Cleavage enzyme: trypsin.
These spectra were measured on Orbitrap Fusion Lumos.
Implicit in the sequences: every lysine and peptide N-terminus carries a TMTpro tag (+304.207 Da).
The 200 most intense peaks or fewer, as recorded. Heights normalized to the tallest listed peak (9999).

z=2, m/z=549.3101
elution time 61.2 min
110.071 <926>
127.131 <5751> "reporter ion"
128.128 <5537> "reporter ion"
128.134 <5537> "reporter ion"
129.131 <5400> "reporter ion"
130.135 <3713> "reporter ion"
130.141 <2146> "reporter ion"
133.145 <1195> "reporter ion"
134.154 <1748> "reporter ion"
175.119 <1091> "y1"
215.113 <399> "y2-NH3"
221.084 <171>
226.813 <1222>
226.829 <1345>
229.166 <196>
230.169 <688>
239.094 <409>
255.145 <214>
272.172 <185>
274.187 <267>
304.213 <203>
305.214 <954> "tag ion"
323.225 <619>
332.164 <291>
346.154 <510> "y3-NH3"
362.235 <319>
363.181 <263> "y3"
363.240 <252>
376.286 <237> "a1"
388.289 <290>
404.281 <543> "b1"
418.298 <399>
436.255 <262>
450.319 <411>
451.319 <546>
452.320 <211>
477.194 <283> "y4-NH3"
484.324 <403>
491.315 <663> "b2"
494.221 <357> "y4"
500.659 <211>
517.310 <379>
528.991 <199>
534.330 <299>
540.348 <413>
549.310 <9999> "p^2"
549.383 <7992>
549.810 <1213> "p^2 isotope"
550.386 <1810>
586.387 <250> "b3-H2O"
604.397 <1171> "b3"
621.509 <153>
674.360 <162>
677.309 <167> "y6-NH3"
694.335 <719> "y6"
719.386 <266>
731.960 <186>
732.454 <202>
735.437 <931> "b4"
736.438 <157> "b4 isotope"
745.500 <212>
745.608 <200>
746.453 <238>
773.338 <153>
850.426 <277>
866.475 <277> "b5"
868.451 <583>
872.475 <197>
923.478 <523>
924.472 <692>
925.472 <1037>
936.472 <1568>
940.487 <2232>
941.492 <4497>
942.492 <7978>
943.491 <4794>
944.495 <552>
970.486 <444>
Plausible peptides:
1) VSIMMGR [99%]
Theoretical neutral mass: 1096.6058 Da
Mass error: -0.1 ppm
Matched intensity: 51%
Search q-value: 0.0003
Precursor neutral mass: 1096.606 Da